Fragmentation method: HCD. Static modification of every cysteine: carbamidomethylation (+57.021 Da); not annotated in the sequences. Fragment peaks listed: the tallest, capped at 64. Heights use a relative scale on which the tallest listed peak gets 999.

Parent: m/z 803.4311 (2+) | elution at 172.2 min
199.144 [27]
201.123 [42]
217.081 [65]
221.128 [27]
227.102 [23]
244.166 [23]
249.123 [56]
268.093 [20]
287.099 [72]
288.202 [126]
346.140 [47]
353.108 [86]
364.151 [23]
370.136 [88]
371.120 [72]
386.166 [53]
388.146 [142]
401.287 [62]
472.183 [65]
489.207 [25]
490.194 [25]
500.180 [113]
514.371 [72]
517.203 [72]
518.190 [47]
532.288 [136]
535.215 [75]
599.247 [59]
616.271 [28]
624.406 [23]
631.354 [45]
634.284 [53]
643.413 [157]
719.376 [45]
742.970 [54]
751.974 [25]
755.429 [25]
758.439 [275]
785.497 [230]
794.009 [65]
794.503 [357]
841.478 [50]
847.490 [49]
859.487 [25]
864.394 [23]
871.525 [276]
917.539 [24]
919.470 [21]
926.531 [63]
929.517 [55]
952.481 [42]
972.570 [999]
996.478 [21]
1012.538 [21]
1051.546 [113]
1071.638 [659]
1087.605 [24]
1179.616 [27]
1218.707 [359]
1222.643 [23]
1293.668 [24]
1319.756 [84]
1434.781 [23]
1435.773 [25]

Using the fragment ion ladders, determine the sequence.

The precursor appears at m/z 803.4311 with charge 2+; its neutral mass is 1604.848 Da.

y ions in order from the C-terminus, measured from water plus a proton (19.018):
y2 288.202: +269.184 = perhaps L/I + R (order unknown)
y3 401.287: +113.085 = L/I
y4 514.371: +113.084 = L/I
y5 643.413: +129.042 = E
y6 758.439: +115.026 = D
y7 871.525: +113.086 = L/I
y8 972.570: +101.045 = T
y9 1071.638: +99.068 = V
y10 1218.707: +147.069 = F
y11 1319.756: +101.049 = T
y12 1434.781: +115.025 = D
From the final y ion to the full peptide (MH+): 171.07 = perhaps G + N (order unknown)

b ions: N-terminus first, starting mass one proton (1.007):
b? 287.099: +286.092 = a gap (residues unknown)
b? 388.146: +101.047 = T
b? 535.215: +147.069 = F
b? 634.284: +99.069 = V

From these steps alone: [171.07]DTFVTLDELL[269.184]. I and L are not distinguished.

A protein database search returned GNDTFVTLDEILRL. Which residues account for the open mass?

171.07: GN, 171.064 by calculation
269.184: RL, 269.185 by calculation
The whole peptide comes to 1604.841 Da, against 1604.848 measured.

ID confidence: confident
Fragment assignments: {"288.20": "y2", "401.29": "y3", "514.37": "y4", "643.41": "y5", "758.44": "y6", "871.53": "y7", "972.57": "y8", "1071.64": "y9", "1218.71": "y10", "1319.76": "y11", "1434.78": "y12", "287.10": "b3", "388.15": "b4", "535.22": "b5", "634.28": "b6", "370.14": "b4-18", "371.12": "b4-17", "517.20": "b5-18", "518.19": "b5-17", "616.27": "b6-18", "201.12": "internal VT", "217.08": "internal DT", "221.13": "internal TF-28", "249.12": "internal TF", "346.14": "internal DTF-18", "364.15": "internal DTF", "1435.77": "y12 isotope"}